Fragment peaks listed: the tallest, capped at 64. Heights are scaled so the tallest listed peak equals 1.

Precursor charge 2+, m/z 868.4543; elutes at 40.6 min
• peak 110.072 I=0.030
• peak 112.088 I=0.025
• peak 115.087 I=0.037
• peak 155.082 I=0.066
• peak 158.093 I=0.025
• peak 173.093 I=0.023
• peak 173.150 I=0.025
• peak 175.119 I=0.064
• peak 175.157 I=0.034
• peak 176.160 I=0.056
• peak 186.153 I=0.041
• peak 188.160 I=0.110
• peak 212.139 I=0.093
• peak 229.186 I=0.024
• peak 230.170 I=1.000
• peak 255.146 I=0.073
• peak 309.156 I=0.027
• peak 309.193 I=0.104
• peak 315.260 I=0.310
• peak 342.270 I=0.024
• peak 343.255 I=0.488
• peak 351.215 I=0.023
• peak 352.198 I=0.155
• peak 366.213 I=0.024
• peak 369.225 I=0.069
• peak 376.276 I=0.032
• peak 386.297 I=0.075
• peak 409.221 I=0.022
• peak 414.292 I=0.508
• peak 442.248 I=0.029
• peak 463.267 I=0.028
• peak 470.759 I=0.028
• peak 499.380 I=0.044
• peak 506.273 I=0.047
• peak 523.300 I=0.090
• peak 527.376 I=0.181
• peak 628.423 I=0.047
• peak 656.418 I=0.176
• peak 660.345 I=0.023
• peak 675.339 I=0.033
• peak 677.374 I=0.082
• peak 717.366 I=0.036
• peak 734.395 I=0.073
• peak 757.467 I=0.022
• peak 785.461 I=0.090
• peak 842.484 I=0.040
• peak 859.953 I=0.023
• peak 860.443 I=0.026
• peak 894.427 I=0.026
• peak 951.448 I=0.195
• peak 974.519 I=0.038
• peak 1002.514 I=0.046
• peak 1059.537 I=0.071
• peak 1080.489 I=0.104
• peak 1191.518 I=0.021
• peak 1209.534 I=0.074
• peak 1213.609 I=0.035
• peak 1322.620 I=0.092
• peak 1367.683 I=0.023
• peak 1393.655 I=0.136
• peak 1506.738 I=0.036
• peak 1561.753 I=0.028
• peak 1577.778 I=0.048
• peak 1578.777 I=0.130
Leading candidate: (+229.16)-LALEEGC(+57.02)GPGPGPPR [firm, 99%]
Modifications: a TMT 6/10/11-plex tag on the N-terminus and carbamidomethylation on C7 | Elemental formula: C72[13C]4H123N20[15N]O23S | Mass error: +0.8 ppm | Bonds covered: 11 of 14 | Protein's organism: Mus musculus | Order not shown by the fragments: P9-G10, P11-G12
Peak labels:
| m/z | ion |
|---|---|
| 112.088 | immonium R-NH3 |
| 155.082 | internal GP |
| 158.093 | y1-NH3+ |
| 175.119 | y1+ |
| 230.170 | whole tag |
| 255.146 | y2-NH3+ |
| 309.156 | internal GPGP |
| 315.260 | a1+ |
| 343.255 | b1+ |
| 351.215 | y3-H2O+ |
| 352.198 | y3-NH3+ |
| 369.225 | y3+ |
| 386.297 | a2+ |
| 409.221 | y4-NH3+ |
| 414.292 | b2+ |
| 499.380 | a3+ |
| 506.273 | y5-NH3+ |
| 523.300 | y5+ |
| 527.376 | b3+ |
| 628.423 | a4+ |
| 656.418 | b4+ |
| 660.345 | y7-NH3+ |
| 677.374 | y7+ |
| 717.366 | y8-NH3+ |
| 734.395 | y8+ |
| 757.467 | a5+ |
| 785.461 | b5+ |
| 842.484 | b6+ |
| 894.427 | y9+ |
| 951.448 | y10+ |
| 974.519 | a7+ |
| 1002.514 | b7+ |
| 1059.537 | b8+ |
| 1080.489 | y11+ |
| 1191.518 | y12-H2O+ |
| 1209.534 | y12+ |
| 1213.609 | b10+ |
| 1322.620 | y13+ |
| 1367.683 | b12+ |
| 1393.655 | y14+ |

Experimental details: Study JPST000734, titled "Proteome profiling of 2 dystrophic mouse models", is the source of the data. Derived from Mus musculus. Recorded for this sample: strain: C57BL/6 background; material: tibialis anterior muscle; health: mixed: healthy and Duchenne muscular dystrophy models; time: 16 weeks of age; multiplexed genotypes: wild type, mdx, mdx52 (3 mice each); fraction: IEF fraction 52. Cleaved with trypsin. Setup: Q Exactive, HCD.